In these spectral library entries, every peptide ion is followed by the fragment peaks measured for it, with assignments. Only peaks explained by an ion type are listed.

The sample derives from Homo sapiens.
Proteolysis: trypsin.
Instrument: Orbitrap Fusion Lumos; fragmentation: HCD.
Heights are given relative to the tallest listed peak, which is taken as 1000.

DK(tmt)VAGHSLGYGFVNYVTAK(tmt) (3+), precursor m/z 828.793
<peaks>
• 110.071 — 462 "immonium H"
• 120.080 — 139 "immonium F"
• 136.075 — 225 "immonium Y"
• 230.170 — 970 "cleaved tag"
• 376.277 — 478 "y1"
• 419.244 — 255 "b6++"
• 447.312 — 444 "y2"
• 453.752 — 424 "b7-H2O++"
• 462.759 — 1000 "b7++"
• 510.296 — 375 "b8-H2O++"
• 519.302 — 322 "b8++"
• 547.812 — 704 "b9++"
• 548.362 — 748 "y3"
• 629.334 — 217 "b10++"
• 647.428 — 667 "y4"
• 657.853 — 737 "b11++"
• 700.419 — 371 "b5"
• 780.911 — 209 "b13++"
• 810.485 — 444 "y5"
• 837.471 — 251 "b6"
• 924.535 — 645 "y6"
• 1023.592 — 222 "y7"
• 1227.707 — 260 "y9"
</peaks>
Assignment confidence: 98%

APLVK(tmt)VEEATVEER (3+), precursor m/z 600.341
<peaks>
• 141.102 — 508 "a2"
• 158.092 — 146 "y1-NH3"
• 169.096 — 499 "b2"
• 175.118 — 617 "y1"
• 230.170 — 1000 "cleaved tag"
• 282.180 — 316 "b3"
• 304.161 — 565 "y2"
• 310.212 — 134 "internal PLV"
• 369.760 — 220 "b5++"
• 532.271 — 94 "y4"
• 556.398 — 123 "internal VK(tmt)V"
• 570.418 — 305 "internal LVK(tmt)"
• 586.371 — 185 "internal K(tmt)VE"
• 633.317 — 199 "y5"
• 669.485 — 92 "internal LVK(tmt)V"
• 704.356 — 369 "y6"
• 709.888 — 598 "y10++"
• 710.389 — 929 "y10++ 13C"
• 759.424 — 383 "y11++"
• 815.394 — 117 "y7-H2O"
• 815.965 — 307 "y12++"
• 833.399 — 625 "y7"
• 962.444 — 668 "y8"
• 1061.508 — 335 "y9"
</peaks>
Assignment confidence: 99%

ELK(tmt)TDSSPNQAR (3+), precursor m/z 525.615
<peaks>
• 175.119 — 124 "y1"
• 189.087 — 32 "internal TD-CO"
• 199.072 — 46 "internal TD-H2O"
• 212.103 — 52 "internal PN"
• 215.139 — 390 "a2"
• 217.082 — 118 "internal TD"
• 225.124 — 106 "b2-H2O"
• 230.170 — 583 "cleaved tag"
• 246.156 — 54 "y2"
• 284.646 — 39 "y5-NH3++"
• 293.159 — 244 "y5++"
• 340.163 — 71 "internal PNQ"
• 342.219 — 33 "b4-H2O++"
• 357.189 — 33 "y3-NH3"
• 374.216 — 78 "y3"
• 411.199 — 33 "internal PNQA"
• 431.318 — 44 "internal K(tmt)T-CO"
• 441.304 — 114 "internal K(tmt)T-H2O"
• 459.314 — 47 "internal K(tmt)T"
• 471.233 — 65 "y4-NH3"
• 471.351 — 70 "internal LK(tmt)"
• 488.258 — 211 "y4"
• 556.329 — 28 "internal K(tmt)TD-H2O"
• 568.285 — 112 "y5-NH3"
• 572.397 — 44 "a3"
• 574.341 — 200 "internal K(tmt)TD"
• 582.383 — 333 "b3-H2O"
• 585.311 — 1000 "y5"
• 600.392 — 150 "b3"
• 657.853 — 41 "y10-H2O++"
• 666.858 — 351 "y10++"
• 672.343 — 282 "y6"
• 683.430 — 80 "b4-H2O"
• 687.427 — 45 "internal LK(tmt)TD"
• 741.361 — 30 "y7-H2O"
• 742.352 — 31 "y7-NH3"
• 759.375 — 688 "y7"
• 798.456 — 131 "b5-H2O"
• 816.466 — 63 "b5"
• 874.401 — 220 "y8"
• 885.487 — 42 "b6-H2O"
• 903.498 — 37 "b6"
• 972.519 — 36 "b7-H2O"
• 975.448 — 139 "y9"
</peaks>
Assignment confidence: 99%